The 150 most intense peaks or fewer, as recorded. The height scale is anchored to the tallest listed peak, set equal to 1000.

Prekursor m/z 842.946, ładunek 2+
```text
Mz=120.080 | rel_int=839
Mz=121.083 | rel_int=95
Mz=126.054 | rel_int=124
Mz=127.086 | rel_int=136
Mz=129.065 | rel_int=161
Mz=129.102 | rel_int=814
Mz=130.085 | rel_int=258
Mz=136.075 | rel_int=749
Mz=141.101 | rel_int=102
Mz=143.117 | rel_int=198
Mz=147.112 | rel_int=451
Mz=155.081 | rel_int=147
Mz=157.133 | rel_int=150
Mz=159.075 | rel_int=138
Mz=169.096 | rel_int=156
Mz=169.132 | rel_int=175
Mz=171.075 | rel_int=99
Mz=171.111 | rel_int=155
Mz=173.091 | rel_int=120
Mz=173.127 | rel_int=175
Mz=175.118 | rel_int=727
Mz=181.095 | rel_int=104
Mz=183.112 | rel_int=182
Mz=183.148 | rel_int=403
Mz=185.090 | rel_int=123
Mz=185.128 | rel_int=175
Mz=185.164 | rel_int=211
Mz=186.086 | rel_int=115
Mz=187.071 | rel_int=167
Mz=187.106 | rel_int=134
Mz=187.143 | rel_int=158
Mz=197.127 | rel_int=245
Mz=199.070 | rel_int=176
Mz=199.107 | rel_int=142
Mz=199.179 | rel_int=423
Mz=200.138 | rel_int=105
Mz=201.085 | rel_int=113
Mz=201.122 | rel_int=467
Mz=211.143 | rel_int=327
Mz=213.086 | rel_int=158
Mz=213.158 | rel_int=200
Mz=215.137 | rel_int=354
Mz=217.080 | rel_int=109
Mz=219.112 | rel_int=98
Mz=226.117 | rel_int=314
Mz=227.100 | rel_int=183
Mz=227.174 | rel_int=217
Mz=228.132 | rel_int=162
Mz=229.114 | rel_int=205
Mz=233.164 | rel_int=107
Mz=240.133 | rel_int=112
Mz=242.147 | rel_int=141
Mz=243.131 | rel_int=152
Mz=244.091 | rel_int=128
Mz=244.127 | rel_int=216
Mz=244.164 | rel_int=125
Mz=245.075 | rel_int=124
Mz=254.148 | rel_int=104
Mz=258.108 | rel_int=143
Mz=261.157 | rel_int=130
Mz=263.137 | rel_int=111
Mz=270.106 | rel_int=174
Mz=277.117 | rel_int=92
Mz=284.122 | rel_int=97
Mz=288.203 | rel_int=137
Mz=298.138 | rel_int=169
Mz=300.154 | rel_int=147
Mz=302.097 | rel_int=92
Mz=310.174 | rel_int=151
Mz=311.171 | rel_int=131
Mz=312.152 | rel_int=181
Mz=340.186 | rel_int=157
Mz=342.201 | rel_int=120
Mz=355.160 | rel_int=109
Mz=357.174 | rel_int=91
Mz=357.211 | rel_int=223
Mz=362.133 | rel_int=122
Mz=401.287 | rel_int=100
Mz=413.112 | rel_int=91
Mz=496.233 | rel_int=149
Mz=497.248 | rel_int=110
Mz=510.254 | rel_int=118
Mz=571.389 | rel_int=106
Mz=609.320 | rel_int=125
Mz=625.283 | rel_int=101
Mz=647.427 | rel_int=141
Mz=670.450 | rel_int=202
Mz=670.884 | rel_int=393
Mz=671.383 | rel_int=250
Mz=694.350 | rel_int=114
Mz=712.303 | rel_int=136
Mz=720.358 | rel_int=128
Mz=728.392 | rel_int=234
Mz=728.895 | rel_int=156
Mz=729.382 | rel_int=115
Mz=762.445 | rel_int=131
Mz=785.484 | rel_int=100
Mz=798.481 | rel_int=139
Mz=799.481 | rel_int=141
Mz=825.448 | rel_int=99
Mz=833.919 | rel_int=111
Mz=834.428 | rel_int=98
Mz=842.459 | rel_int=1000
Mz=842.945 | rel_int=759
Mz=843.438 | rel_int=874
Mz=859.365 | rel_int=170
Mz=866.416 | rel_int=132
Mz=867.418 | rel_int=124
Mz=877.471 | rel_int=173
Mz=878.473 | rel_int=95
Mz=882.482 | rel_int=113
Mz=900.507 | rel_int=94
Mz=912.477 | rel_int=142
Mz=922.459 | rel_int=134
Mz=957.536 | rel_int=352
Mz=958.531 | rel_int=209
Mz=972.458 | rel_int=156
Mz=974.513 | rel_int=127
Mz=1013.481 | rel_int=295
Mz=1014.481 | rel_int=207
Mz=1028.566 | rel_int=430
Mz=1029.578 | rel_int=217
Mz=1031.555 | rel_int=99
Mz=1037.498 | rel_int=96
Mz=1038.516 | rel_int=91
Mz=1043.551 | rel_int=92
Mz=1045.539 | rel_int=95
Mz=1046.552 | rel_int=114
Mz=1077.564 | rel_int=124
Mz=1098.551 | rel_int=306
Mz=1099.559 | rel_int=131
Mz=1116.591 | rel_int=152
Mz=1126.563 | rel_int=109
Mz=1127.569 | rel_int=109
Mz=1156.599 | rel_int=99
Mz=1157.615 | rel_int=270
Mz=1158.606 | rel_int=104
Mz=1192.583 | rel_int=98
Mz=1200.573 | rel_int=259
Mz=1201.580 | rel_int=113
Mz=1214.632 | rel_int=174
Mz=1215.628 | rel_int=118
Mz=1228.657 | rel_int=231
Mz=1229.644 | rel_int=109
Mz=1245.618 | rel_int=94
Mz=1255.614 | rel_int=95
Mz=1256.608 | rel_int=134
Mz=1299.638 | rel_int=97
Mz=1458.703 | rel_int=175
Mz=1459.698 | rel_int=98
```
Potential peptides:
  ILDEGQ(deam)AGDN(deam)VGLLLR 0.99
Modifications: deamidation on Q6 and deamidation on N10 | Formula: C72H121N19O27 | Theoretical neutral mass: 1683.8679 Da | Intensity explained: 16% | Bond coverage: 13 of 15 | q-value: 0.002
Peaks accounted for:
* 175.118 = y1
* 199.179 = a2
* 227.174 = b2
* 288.203 = y2
* 342.201 = b3
* 401.287 = y3
* 510.254 = b5-H2O
* 571.389 = y5
* 670.450 = y6
* 785.484 = y7
* 833.919 = precursor-H2O^2
* 834.428 = precursor-H2O^2+i
* 900.507 = y8
* 957.536 = y9
* 958.531 = y9+i
* 1028.566 = y10
* 1029.578 = y10+i
* 1157.615 = y11
* 1214.632 = y12
* 1215.628 = y12+i
* 1458.703 = y14
* 1459.698 = y14+i

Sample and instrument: The proteins underwent trypsin digestion. Fragmentation was carried out by HCD, with Q Exactive Plus as the instrument.